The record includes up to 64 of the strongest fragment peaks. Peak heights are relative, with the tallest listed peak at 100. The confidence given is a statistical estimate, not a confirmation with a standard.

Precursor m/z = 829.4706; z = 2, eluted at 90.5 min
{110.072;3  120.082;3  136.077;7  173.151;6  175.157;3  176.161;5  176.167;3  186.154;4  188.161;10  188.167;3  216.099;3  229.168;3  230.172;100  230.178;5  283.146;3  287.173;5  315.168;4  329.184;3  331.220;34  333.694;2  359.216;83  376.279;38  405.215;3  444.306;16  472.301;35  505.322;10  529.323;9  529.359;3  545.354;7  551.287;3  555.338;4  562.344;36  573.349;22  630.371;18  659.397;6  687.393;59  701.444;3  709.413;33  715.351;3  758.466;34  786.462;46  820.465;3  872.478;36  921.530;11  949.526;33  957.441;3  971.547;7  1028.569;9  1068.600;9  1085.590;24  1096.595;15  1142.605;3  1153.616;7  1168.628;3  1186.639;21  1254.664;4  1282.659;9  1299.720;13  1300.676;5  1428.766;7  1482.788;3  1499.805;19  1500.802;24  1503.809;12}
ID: (+229.16)-ELTGGVYFGEK(+229.16), secure
Modified residues: a TMT 6/10/11-plex tag on the N-terminus and a TMT 6/10/11-plex tag on K11
Calculated monoisotopic mass: 1656.9129 Da
Error: +8.3 ppm
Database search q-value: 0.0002
Residues the ladder does not order: none
Annotation: y1 376.279, y2 505.322, y3 562.344, y4 709.413, y5 872.478, y6 971.547, y7 1028.569, y8 1085.590, y9 1186.639, y10 1299.720, b1 359.216, b2 472.301, b3 573.349, b4 630.371, b5 687.393, b6 786.462, b7 949.526, b8 1096.595, b9 1153.616, b10 1282.659, y9-H2O 1168.628, b3-H2O 555.338, a1 331.220, a2 444.306, a3 545.354, a5 659.397, a6 758.466, a7 921.530, a8 1068.600, a10 1254.664, prec-H2O^2+ 820.465, int(TGG) 216.099, int(TGGV) 315.168, int(LTGG) 329.184, imm F 120.082, imm Y 136.077, whole tag 230.172

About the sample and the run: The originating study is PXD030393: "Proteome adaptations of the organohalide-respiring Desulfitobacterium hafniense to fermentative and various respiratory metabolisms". Species of origin: Desulfitobacterium hafniense DCB-2. Experimental condition: strain: DCB-2; material: cells; extract: OFF-Gel peptide fraction; fraction: 02. Enzyme used for proteolysis: trypsin. Recorded with HCD fragmentation (instrument: Orbitrap Fusion Lumos).